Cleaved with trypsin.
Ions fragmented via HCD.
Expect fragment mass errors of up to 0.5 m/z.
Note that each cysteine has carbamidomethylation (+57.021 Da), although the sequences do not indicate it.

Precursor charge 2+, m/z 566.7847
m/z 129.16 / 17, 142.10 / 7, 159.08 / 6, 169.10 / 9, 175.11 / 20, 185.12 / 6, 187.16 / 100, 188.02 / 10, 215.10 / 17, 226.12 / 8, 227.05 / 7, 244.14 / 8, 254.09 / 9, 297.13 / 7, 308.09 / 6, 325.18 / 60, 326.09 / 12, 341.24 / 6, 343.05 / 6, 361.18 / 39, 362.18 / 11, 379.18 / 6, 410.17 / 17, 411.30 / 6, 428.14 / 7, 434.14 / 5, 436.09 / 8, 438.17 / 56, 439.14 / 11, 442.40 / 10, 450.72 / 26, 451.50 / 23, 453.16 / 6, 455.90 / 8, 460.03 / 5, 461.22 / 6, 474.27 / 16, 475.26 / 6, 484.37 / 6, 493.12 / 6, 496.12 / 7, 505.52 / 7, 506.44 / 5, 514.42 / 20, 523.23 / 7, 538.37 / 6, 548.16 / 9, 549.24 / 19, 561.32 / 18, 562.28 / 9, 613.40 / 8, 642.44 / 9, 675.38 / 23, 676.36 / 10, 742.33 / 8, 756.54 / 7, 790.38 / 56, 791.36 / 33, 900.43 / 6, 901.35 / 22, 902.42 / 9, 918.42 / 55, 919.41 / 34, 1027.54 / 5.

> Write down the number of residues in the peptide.
Its length is 10 residues.

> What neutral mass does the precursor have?
The value is 1131.555 Da, the product of (m/z − 1.00728) and 2.

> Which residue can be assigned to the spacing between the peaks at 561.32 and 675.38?
The observed gap, 114.06, agrees with the residue mass of asparagine (N), 114.04.

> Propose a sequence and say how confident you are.
DVQDNSISVR - 99%

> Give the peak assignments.
175.11 y1, 361.18 y3, 474.27 y4, 561.32 y5, 675.38 y6, 790.38 y7, 918.42 y8, 215.10 b2, 343.05 b3, 900.43 y8-H2O, 901.35 y8-NH3, 450.72 y8-H2O 2+, 325.18 b3-H2O, 187.16 a2, 362.18 y3 isotope, 475.26 y4 isotope, 562.28 y5 isotope, 676.36 y6 isotope, 791.36 y7 isotope, 902.42 y8-NH3 isotope, 919.41 y8 isotope

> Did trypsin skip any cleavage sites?
Zero missed sites.